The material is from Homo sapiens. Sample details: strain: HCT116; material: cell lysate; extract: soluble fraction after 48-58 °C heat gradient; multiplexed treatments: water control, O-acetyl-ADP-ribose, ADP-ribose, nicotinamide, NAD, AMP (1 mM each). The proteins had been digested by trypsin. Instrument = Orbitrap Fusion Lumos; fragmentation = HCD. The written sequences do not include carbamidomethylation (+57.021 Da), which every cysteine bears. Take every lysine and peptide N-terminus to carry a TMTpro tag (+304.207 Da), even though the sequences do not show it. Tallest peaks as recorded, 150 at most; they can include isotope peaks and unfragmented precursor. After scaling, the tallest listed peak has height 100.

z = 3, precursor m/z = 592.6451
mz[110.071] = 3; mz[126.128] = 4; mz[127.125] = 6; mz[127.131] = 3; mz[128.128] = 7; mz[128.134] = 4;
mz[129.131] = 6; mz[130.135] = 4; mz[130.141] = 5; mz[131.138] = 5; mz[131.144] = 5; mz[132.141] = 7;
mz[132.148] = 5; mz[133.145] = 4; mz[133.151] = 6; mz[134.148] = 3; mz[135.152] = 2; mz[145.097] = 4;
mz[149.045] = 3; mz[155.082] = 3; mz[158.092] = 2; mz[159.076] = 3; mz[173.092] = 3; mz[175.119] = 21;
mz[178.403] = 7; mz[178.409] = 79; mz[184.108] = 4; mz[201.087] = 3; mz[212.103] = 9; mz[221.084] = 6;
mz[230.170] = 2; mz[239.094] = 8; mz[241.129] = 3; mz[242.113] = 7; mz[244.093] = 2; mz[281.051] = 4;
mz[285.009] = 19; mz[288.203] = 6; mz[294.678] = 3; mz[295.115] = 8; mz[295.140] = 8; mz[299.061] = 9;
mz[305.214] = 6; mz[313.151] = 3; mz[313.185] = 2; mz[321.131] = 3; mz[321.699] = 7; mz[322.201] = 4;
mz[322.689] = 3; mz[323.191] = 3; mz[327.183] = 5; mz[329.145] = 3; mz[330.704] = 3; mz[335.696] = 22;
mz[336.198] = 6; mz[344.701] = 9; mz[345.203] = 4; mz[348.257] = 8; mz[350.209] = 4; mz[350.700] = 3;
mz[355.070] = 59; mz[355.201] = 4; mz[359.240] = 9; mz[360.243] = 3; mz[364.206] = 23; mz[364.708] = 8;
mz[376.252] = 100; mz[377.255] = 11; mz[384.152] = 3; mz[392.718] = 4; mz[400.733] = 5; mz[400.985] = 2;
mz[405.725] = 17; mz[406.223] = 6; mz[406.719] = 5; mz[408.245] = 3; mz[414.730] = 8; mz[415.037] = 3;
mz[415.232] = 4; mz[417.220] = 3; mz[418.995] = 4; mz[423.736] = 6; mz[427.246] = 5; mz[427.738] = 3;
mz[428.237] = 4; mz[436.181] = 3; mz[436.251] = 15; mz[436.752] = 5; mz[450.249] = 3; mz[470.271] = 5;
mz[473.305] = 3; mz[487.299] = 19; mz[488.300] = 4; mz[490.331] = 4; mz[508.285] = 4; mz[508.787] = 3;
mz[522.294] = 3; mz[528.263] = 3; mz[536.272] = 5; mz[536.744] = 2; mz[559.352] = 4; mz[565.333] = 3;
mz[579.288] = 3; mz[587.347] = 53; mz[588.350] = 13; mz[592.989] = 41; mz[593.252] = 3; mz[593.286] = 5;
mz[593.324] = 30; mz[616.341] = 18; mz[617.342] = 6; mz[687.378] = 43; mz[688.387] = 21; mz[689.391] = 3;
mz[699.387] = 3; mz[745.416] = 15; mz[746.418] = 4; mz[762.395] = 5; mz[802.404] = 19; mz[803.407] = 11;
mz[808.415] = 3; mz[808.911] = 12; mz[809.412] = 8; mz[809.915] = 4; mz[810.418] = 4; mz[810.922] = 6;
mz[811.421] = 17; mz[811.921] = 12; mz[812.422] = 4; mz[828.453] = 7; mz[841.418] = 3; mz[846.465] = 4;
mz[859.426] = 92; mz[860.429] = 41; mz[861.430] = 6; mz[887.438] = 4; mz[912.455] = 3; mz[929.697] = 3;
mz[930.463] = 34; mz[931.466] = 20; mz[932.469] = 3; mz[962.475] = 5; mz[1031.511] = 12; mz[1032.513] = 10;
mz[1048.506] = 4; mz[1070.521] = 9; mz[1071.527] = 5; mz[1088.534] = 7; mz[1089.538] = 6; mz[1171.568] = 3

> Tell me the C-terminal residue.
It is arginine (R).

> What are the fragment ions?
y1+ 175.119; y2+ 288.203; y3+ 359.240; y4+ 487.299; y5+ 616.341; y6+ 687.378; y7+ 802.404; y8+ 859.426; y9+ 930.463; y10+ 1031.511; y11+ 1088.534; b1+ 376.252; b2+ 473.305; b3+ 587.347; b5+ 745.416; b6+ 846.465; y1-NH3+ 158.092; y4-NH3+ 470.271; y8-H2O+ 841.418; y9-H2O+ 912.455; y11-H2O+ 1070.521; y12-H2O+ 1171.568; b6-H2O+ 828.453; a1+ 348.257; a3+ 559.352; internal TA-CO 145.097; internal TA-H2O 155.082; internal TG 159.076; internal TA 173.092; internal PN-CO 184.108; internal AE 201.087; internal PN 212.103; internal AGD 244.093; internal PNT-H2O 295.140; internal PNT 313.151; internal QAL 313.185; internal AEQ 329.145; tag ion 305.214; tag reporter 126.128; tag reporter 127.125; tag reporter 127.131; tag reporter 128.128; tag reporter 128.134; tag reporter 129.131; tag reporter 130.135; tag reporter 130.141; tag reporter 131.138; tag reporter 131.144; tag reporter 132.141; tag reporter 132.148; tag reporter 133.145; tag reporter 133.151; tag reporter 134.148; tag reporter 135.152; y3+ isotope 360.243; b1+ isotope 377.255; y4+ isotope 488.300; b3+ isotope 588.350; y5+ isotope 617.342; y6+ isotope 688.387; y6+ 2nd isotope 689.391; b5+ isotope 746.418; y7+ isotope 803.407; y8+ isotope 860.429; y8+ 2nd isotope 861.430; y9+ isotope 931.466; y9+ 2nd isotope 932.469; y10+ isotope 1032.513; y11-H2O+ isotope 1071.527; y11+ isotope 1089.538

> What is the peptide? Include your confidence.
APNTGTAGDAEQALR (0.99)

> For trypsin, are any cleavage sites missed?
Missed sites: 0.